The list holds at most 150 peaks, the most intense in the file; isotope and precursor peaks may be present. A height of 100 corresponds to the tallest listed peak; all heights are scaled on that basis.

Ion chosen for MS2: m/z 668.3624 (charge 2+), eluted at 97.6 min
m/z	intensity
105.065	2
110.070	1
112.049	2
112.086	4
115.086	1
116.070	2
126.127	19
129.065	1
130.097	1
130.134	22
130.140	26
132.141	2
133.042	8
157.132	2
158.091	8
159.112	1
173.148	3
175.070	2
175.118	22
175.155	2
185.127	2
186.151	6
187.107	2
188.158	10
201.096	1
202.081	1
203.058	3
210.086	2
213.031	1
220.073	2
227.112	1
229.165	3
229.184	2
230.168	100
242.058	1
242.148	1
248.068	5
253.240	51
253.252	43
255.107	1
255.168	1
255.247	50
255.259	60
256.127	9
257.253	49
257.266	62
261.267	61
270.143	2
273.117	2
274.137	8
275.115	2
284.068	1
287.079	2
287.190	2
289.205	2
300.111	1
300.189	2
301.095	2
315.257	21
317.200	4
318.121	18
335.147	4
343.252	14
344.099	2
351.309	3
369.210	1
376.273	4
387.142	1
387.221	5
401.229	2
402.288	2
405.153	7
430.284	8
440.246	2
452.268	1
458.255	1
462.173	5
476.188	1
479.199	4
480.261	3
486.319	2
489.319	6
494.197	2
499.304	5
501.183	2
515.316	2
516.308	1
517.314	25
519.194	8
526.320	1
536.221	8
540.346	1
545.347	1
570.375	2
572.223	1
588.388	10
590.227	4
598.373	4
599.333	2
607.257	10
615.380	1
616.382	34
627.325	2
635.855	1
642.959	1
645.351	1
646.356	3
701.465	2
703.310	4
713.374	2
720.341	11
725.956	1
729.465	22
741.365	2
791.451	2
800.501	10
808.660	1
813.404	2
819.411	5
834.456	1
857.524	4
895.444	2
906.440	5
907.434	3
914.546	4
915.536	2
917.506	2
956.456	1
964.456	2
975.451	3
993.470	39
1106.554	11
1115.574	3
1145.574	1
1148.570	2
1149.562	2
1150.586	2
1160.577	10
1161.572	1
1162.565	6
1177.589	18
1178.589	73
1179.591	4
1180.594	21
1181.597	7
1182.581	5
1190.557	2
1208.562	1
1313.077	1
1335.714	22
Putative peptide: [+229.1629]-ISSVLAGGSC[+57.0215]R
Reliability: almost certain, 99%
Mods: a TMT 6/10/11-plex tag on the N-terminus and carbamidomethylation on C10
Theoretical neutral mass: 1334.7179 Da
Matched intensity: 44%
Cleavages seen: 10 of 10
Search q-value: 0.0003
Order taken from the database: none
Fragment matches: 175.118: y1; 335.147: y2; 479.199: y4; 536.221: y5; 607.257: y6; 720.341: y7; 819.411: y8; 906.440: y9; 993.470: y10; 343.252: b1; 430.284: b2; 517.314: b3; 616.382: b4; 729.465: b5; 800.501: b6; 857.524: b7; 914.546: b8; 158.091: y1-17; 318.121: y2-17; 405.153: y3-17; 462.173: y4-17; 519.194: y5-17; 590.227: y6-17; 703.310: y7-17; 499.304: b3-18; 598.373: b4-18; 315.257: a1; 402.288: a2; 489.319: a3; 588.388: a4; 1335.714: parent; 202.081: int(GGS); 242.148: int(LAG); 256.127: int(SSV-18); 273.117: int(AGGS); 274.137: int(SSV); 300.189: int(SVL); 387.221: int(SSVL); 112.086: immonium R-17; 133.042: immonium C(cam); 230.168: tag ion; 126.127: tag reporter; 130.134: tag reporter; 130.140: tag reporter

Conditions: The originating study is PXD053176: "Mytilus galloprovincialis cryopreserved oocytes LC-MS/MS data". Sample species: Mytilus galloprovincialis. Conditions of this sample: material: oocytes; multiplexed conditions: seawater control, DMSO 1.5 M, ethylene glycol 1.5 M, each cryoprotectant with flash freezing or monitored slow freezing; fraction: 7. Enzyme: trypsin. Run on LTQ Orbitrap Elite.